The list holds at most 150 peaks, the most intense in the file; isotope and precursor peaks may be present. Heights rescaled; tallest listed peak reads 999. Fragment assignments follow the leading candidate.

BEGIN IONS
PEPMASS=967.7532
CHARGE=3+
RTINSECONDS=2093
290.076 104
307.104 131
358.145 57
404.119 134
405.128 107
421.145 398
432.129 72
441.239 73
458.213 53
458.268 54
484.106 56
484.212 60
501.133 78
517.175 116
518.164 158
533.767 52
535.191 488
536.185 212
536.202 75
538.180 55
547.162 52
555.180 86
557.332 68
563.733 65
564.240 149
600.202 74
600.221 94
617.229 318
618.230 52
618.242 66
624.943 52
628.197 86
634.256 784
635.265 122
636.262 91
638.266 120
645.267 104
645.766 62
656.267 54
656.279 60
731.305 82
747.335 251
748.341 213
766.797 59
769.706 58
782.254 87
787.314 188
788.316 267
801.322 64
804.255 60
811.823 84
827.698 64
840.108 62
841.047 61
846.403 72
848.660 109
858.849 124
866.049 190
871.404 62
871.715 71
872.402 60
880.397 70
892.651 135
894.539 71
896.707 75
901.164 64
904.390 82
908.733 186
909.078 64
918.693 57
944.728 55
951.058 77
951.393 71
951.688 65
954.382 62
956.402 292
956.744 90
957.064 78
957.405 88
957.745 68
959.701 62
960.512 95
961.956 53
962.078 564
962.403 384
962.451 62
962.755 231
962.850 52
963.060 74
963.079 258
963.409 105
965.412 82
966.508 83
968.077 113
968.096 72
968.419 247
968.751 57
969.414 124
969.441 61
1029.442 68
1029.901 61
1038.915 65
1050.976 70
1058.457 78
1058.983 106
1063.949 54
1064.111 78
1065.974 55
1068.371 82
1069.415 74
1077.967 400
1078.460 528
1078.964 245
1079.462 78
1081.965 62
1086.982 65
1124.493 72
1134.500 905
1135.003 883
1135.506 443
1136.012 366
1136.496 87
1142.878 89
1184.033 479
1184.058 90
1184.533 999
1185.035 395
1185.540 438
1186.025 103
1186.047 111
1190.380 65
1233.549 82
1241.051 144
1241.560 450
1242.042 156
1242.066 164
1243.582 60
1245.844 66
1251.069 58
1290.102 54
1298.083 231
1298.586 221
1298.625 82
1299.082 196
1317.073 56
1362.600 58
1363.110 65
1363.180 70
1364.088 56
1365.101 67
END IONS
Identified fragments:
| m/z | ion |
|---|---|
| 1134.500 | b20²⁺ |
| 1135.003 | b20²⁺ iso1 |
| 634.256 | y5 |
| 962.078 | p-NH3³⁺ |
| 1078.460 | b19²⁺ iso1 |
| 535.191 | y4 |
| 1135.506 | b20²⁺ iso2 |
| 1077.967 | b19²⁺ |
| 421.145 | y3 |
| 1136.012 | b20²⁺ iso3 |
| 617.229 | y5-NH3 |
| 747.335 | y6 |
| 1078.964 | b19²⁺ iso2 |
| 1298.083 | b23²⁺ |
| 1298.586 | b23²⁺ iso1 |
| 748.341 | y6 iso1 |
| 1299.082 | b23²⁺ iso2 |
| 787.314 | b7 |
| 518.164 | y4-NH3 |
| 1241.051 | b22²⁺ |
| 404.119 | y3-NH3 |
| 307.104 | y2 |
| 638.266 | b6-H2O |
| 517.175 | y4-H2O |
| 290.076 | y2-NH3 |
| 645.267 | b11²⁺ |
| 1184.058 | b21²⁺ |
| 1079.462 | b19²⁺ iso3 |
| 441.239 | internal-IVNN |
| 846.403 | y7 |
| 563.733 | b10²⁺ |
| 1363.110 | y24-NH3²⁺ iso1 |
| 801.322 | b14-H2O²⁺ |
| 645.766 | b11²⁺ iso1 |
| 656.279 | b6 |
| 766.797 | b13²⁺ |
| 1362.600 | y24-NH3²⁺ |
| 618.230 | y5-NH3 iso1 |
Call: C[Carbamidomethyl]IHSSAMPQNYQDSLGHEVIVNNQC[Carbamidomethyl]
Reliability: high, 90%
Theoretical neutral mass: 2900.2640 Da
Error: -9.0 ppm
Share of listed intensity explained: 43%
Backbone bonds with an ion: 11 of 24
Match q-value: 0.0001
Neutral mass: 2900.238 Da
Termini: one end was not made by the enzyme

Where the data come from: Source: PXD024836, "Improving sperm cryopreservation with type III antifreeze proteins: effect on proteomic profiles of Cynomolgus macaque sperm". Sample details: organism: Macaca fascicularis; material: sperm. The proteins underwent trypsin digestion. Run on timsTOF Pro.